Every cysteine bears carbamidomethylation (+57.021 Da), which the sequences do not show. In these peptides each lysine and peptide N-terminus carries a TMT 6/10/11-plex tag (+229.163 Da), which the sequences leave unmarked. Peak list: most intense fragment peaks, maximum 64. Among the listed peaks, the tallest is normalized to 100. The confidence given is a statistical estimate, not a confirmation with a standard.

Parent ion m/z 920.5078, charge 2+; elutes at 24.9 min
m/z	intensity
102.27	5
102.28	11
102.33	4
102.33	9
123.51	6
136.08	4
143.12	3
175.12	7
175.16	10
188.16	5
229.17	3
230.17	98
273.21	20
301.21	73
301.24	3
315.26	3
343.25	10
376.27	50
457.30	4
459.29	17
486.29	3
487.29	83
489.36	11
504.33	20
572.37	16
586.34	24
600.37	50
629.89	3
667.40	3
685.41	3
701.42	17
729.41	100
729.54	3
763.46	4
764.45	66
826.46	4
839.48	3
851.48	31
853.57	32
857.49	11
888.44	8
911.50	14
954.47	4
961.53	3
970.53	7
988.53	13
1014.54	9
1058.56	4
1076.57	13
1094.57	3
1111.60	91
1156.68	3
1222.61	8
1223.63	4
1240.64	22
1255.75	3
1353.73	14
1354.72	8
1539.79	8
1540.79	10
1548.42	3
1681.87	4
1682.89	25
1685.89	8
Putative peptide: AWIEPYSPYQK [confident, 99%]
Precursor error: +2.1 ppm | Bonds covered: 10 of 10 | Residues whose order the peaks leave open: none
Peak labels:
  136.08 imm(Y)
  230.17 tag ion
  273.21 a1
  301.21 b1
  376.27 y1
  459.29 a2
  487.29 b2
  504.33 y2
  572.37 a3
  600.37 b3
  667.40 y3
  701.42 a4
  729.41 b4
  764.45 y4
  826.46 b5
  851.48 y5
  911.50 prec-H2O++
  1014.54 y6
  1076.57 b7
  1094.57 y7-NH3
  1111.60 y7
  1240.64 y8
  1353.73 y9
Likely interfering peptide: IGADVATMPPAVIK [z=2] - y2 489.36, b4 586.34, b5 685.41, y6 853.57, b7 857.49, b8 988.53

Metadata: In terms of species, the sample is from Qipengyuania flava. Conditions of this sample: strain: 21-3; genome: CP032228; material: cells; genotype: wild type; medium: 2216E marine broth in artificial seawater. Protease: trypsin. For these measurements the instrument was Q Exactive Plus and fragmentation was done by HCD.